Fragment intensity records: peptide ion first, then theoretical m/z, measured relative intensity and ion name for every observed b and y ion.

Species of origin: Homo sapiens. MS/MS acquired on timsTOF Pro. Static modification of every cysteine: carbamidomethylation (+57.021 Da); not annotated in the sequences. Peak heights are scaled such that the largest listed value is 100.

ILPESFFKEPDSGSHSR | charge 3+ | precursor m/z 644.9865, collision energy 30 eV
315.651 62 y6++
421.691 48 y8++
486.212 34 y9++
543.263 36 y5
623.794 63 y11++
630.295 100 y6
740.844 71 y13++
805.366 87 y14++
834.440 26 b7
842.375 42 y8
853.892 92 y15++
910.434 48 y16++
971.418 20 y9
1099.513 20 y10

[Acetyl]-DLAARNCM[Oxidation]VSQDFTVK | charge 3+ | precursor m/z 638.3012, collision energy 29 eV
342.166 38 b3
462.245 48 y8++
495.710 62 b8++
545.244 72 b9++
786.369 100 y13++
824.415 42 y7
834.361 51 b14++
923.483 35 y8
990.413 49 b8
1089.482 53 b9
1667.715 8 b14

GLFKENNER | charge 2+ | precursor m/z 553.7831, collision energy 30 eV
304.162 70 y2
418.204 62 y3
532.247 60 y4
575.319 50 b5
661.290 100 y5
789.385 78 y6
936.453 58 y7

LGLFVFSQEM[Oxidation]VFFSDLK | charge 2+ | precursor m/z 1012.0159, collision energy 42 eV
375.224 52 y3
431.265 22 b4
462.256 100 y4
609.324 18 y5
677.402 15 b6
756.393 68 y6
855.461 36 y7
1021.535 8 b9
1168.571 53 b10
1259.598 8 y10
1267.639 15 b11
1346.630 19 y11
1493.698 38 y12

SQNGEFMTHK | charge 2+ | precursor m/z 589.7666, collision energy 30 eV
216.098 66 b2
284.172 89 y2
330.141 40 b3
385.219 42 y3
387.162 20 b4
516.205 26 b5
516.260 62 y4
663.328 85 y5
792.371 45 y6
794.314 17 b7
849.392 17 y7
895.361 24 b8
963.435 100 y8

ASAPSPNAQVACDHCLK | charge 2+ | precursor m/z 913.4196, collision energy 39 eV
327.166 12 b4
414.198 11 b5
420.228 23 y3
557.286 21 y4
625.294 100 b7
696.331 69 b8
832.344 59 y6
903.381 23 y7
994.495 34 b11
1002.450 57 y8
1130.508 12 y9
1201.545 12 y10
1315.588 19 y11
1406.612 40 b14
1412.641 43 y12
1499.673 9 y13
1596.726 61 y14